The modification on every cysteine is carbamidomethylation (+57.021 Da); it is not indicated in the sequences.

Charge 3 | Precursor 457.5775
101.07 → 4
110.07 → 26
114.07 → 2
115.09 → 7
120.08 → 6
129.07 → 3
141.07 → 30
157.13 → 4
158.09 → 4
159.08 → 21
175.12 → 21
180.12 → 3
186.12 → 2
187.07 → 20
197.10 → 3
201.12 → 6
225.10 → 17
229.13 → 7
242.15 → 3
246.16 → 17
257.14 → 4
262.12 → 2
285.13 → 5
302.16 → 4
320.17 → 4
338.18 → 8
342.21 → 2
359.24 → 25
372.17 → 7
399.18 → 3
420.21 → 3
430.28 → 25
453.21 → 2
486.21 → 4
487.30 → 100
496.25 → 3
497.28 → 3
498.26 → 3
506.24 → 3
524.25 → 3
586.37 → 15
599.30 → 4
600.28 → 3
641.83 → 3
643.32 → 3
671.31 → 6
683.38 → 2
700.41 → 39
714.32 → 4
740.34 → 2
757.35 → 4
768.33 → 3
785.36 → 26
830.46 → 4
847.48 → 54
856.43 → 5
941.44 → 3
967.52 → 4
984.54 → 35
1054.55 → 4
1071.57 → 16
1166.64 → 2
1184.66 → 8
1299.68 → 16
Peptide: ADLSHFNVGAIAR 99%
Modifications: none | Calculated mass: 1369.7102 Da | Error: +0.3 ppm | Share of listed intensity explained: 88% | Bonds covered: 12 of 12 | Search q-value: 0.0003 | Protein: Cytidine deaminase (cdd, A0AA42QXZ8) | Protein's organism: Enterobacter cloacae | Measured neutral mass: 1369.711 Da | Order taken from the database: none
Peak assignments: int GA-28 at 101.07, imm(H) at 110.07, imm(F) at 120.08, int GA at 129.07, y1-17 at 158.09, a2 at 159.08, y1 at 175.12, y3(2+) at 180.12, b2 at 187.07, int SH-28 at 197.10, int LS at 201.12, int SH at 225.10, y2-17 at 229.13, int GAI at 242.15, y2 at 246.16, int HF-28 at 257.14, int FN at 262.12, int HF at 285.13, int LSH-18 at 320.17, int LSH at 338.18, y3-17 at 342.21, y3 at 359.24, int SHF at 372.17, int HFN at 399.18, y4 at 430.28, int DLSH at 453.21, int SHFN at 486.21, y5 at 487.30, a5 at 496.25, b5-18 at 506.24, b5 at 524.25, y6 at 586.37, y12-17(2+) at 641.83, a6 at 643.32, b6 at 671.31, y7-17 at 683.38, y7 at 700.41, b7-17 at 768.33, b7 at 785.36, y8 at 847.48, b9 at 941.44, y9-17 at 967.52, y9 at 984.54, y10-17 at 1054.55, y10 at 1071.57, y11-18 at 1166.64, y11 at 1184.66, y12 at 1299.68

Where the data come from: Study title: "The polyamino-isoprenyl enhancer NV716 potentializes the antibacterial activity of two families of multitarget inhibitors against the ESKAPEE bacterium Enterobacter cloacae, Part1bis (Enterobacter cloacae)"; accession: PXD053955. The sample is from Enterobacter cloacae. Conditions of this sample: strain: ATCC 23355; material: cell lysate; extract: streptavidin enrichment of click-labelled proteins. Proteins were subjected to digestion with trypsin. Which instrument? Q Exactive Plus. Where isotope peaks gave a fragment's charge, it was converted to its singly charged m/z.